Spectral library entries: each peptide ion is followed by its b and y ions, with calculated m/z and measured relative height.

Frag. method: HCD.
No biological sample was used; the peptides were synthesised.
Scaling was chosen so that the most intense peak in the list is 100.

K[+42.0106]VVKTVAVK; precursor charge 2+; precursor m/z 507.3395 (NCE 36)
147.113 100 y1
246.181 34 y2
270.181 73 b2
299.700 1 b5²⁺
317.218 25 y3
323.218 2 y6²⁺
349.234 3 b6²⁺
369.250 36 b3
372.753 3 y7²⁺
384.753 4 b7²⁺
416.287 12 y4
422.287 4 y8²⁺
497.345 8 b4
517.334 25 y5
598.392 41 b5
645.429 28 y6
697.461 20 b6
744.498 59 y7
768.498 49 b7
843.566 13 y8
867.566 7 b8

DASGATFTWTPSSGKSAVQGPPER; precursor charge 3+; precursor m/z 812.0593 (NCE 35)
175.119 32 y1
187.071 32 b2
274.103 9 b3
304.162 2 y2
331.125 13 b4
401.214 3 y3
402.162 11 b5
498.267 17 y4
503.210 3 b6
534.793 2 y10²⁺
555.289 30 y5
606.820 8 y12²⁺
650.336 8 y13²⁺
683.347 25 y6
698.863 100 y14²⁺
749.386 36 y15²⁺
782.416 14 y7
842.426 14 y16²⁺
853.453 11 y8
892.950 15 y17²⁺
940.485 25 y9
966.484 7 y18²⁺
1017.008 7 y19²⁺
1068.580 4 y10
1124.553 3 y22²⁺
1125.601 9 y11
1212.633 3 y12
1299.665 4 y13
1396.718 27 y14
1497.766 3 y15

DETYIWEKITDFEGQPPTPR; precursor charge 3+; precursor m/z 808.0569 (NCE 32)
175.119 2 y1
235.640 2 y4²⁺
245.077 23 b2
272.172 10 y2
284.166 32 y5²⁺
346.124 23 b3
373.219 1 y3
470.272 17 y4
509.188 11 b4
567.325 100 y5
622.272 7 b5
695.383 6 y6
743.388 5 y13²⁺
752.405 38 y7
807.910 13 y14²⁺
881.448 17 y8
900.949 6 y15²⁺
937.394 4 b7
957.491 4 y16²⁺
1028.516 11 y9
1039.023 2 y17²⁺
1065.489 1 b8
1089.547 2 y18²⁺
1124.526 2 b19²⁺
1143.543 11 y10
1178.573 5 b9
1244.591 16 y11
1279.620 2 b10
1357.675 7 y12
1394.647 5 b11
1485.770 2 y13

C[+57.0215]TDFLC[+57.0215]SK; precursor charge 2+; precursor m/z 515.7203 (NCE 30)
147.113 16 y1
234.145 31 y2
262.086 25 b2
377.113 19 b3
394.175 68 y3
507.260 47 y4
524.181 7 b4
637.265 3 b5
654.328 45 y5
769.355 100 y6
870.403 32 y7

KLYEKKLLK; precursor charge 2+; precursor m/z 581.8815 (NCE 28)
147.113 30 y1
242.186 16 b2
260.197 16 y2
373.281 7 y3
405.250 5 b3
452.287 8 b7²⁺
461.292 12 y7²⁺
501.376 8 y4
508.829 34 b8²⁺
517.834 43 y8²⁺
534.292 8 b4
629.471 13 y5
662.387 14 b5
758.513 16 y6
790.482 7 b6
903.566 24 b7
921.577 100 y7
1016.650 30 b8
1034.661 55 y8

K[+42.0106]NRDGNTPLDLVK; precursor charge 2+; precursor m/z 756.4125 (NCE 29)
147.113 31 y1
246.181 24 y2
285.156 8 b2
359.265 21 y3
414.702 5 b7²⁺
463.228 4 b8²⁺
474.292 10 y4
519.770 5 b9²⁺
556.284 8 b4
577.283 100 b10²⁺
633.826 31 b11²⁺
683.360 9 b12²⁺
684.429 14 y6
727.348 8 b6
828.396 44 b7
956.541 6 y9
1038.533 12 b9
1153.560 69 b10
1266.644 33 b11
1365.712 29 b12

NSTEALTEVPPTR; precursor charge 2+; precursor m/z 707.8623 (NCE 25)
175.119 6 y1
202.082 11 b2
373.219 6 y3
432.173 6 b4
470.272 100 y4
503.210 11 b5
569.341 15 y5
616.294 6 b6
698.383 14 y6
717.341 7 b7
799.431 35 y7
846.384 9 b8
912.515 25 y8
945.452 8 b9
983.552 28 y9
1112.595 17 y10
1213.642 6 y11

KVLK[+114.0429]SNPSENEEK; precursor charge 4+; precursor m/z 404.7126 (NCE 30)
147.113 35 y1
228.171 21 b2
276.155 45 y2
341.255 52 b3
392.737 28 b6²⁺
416.688 34 y7²⁺
519.241 73 y4
583.393 12 b4
648.284 100 y5
670.425 21 b5
735.316 43 y6
784.468 28 b6
832.368 17 y7

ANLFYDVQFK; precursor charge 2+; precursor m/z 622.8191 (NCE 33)
147.113 4 y1
186.087 100 b2
294.181 16 y2
299.171 30 b3
422.240 12 y3
446.240 1 b4
521.308 16 y4
636.335 13 y5
799.398 40 y6
946.467 26 y7
1059.551 8 y8

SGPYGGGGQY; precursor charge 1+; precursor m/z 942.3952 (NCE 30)
145.061 3 b2
242.114 35 b3
310.140 17 y2
367.161 7 y3
405.177 9 b4
462.198 26 b5
481.204 15 y5
519.220 18 b6
538.226 53 y6
576.241 19 b7
633.263 19 b8
701.289 22 y7
761.321 35 b9
798.342 100 y8
855.363 16 y9